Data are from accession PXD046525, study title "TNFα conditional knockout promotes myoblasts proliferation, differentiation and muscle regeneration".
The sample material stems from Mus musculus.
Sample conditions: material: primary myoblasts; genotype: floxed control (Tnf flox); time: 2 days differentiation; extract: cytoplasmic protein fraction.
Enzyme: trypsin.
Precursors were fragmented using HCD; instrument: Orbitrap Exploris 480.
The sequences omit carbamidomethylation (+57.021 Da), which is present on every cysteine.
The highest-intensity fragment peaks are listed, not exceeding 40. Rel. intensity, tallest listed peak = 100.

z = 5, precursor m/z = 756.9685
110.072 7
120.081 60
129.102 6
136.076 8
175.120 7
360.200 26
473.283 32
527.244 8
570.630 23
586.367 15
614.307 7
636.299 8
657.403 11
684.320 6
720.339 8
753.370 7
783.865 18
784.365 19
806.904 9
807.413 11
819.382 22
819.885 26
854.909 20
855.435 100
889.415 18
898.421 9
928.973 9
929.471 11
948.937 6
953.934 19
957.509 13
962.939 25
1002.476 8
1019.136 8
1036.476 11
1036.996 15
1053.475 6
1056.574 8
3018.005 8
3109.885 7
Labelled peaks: 110.072 is H immonium | 120.081 is F immonium | 136.076 is Y immonium | 175.120 is y1 | 360.200 is y3 | 473.283 is y4 | 570.630 is y17³⁺ | 586.367 is y5 | 657.403 is y6 | 684.320 is b11²⁺ | 753.370 is parent-H2O⁵⁺ | 783.865 is b13²⁺ | 784.365 is b13²⁺ 13C | 806.904 is y16²⁺ | 807.413 is y16²⁺ 13C | 819.382 is b14²⁺ | 819.885 is b14²⁺ 13C | 854.909 is b15²⁺ | 855.435 is y17²⁺ | 889.415 is b16-H2O²⁺ | 898.421 is b16²⁺ | 928.973 is y18²⁺ | 929.471 is y18²⁺ 13C | 953.934 is b17-H2O²⁺ | 957.509 is y10 | 962.939 is b17²⁺ | 1036.476 is b18²⁺ | 1036.996 is y20²⁺ | 1056.574 is y11
Peptide: FFSDKETFHDIAQAASEFPGAQHYVGGN[Deamidated]AALIGQR - 80% / other - 20%